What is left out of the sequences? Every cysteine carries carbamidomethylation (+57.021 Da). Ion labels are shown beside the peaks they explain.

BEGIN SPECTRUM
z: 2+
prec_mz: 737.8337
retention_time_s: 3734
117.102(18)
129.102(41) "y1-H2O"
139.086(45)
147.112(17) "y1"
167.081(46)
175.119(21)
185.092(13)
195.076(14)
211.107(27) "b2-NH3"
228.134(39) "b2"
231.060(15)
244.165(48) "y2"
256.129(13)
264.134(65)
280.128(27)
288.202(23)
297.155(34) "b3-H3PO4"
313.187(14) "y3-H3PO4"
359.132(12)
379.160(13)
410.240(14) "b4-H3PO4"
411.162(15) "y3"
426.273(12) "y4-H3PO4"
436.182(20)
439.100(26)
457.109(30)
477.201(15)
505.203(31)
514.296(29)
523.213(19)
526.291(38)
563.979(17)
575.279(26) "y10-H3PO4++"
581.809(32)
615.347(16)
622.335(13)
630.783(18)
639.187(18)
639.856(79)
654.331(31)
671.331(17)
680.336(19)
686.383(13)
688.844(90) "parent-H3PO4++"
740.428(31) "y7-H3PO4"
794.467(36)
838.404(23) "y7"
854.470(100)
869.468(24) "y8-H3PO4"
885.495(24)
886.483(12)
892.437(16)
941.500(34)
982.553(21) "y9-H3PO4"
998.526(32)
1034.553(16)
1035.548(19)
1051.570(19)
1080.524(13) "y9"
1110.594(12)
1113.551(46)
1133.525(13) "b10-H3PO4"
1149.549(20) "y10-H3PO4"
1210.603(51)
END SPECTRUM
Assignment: VQS[+79.9663]LEGEKLS[+79.9663]PK - very high, 99%
Matched intensity: 30%
Cleavages seen: 6 of 11
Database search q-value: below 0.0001
Precursor neutral mass: 1473.653 Da
Residues whose order the peaks leave open: V1-Q2, L4-E5, G6-L9

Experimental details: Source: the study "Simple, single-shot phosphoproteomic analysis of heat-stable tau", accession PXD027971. The study's record names Macaca mulatta and Rattus norvegicus. Sample details: material: dorsolateral prefrontal cortex; time: 25.3 years of age; age group: aged; extract: heat-stable fraction, TiO2 phosphopeptide enrichment. Digestion: trypsin. Data were collected on Q Exactive.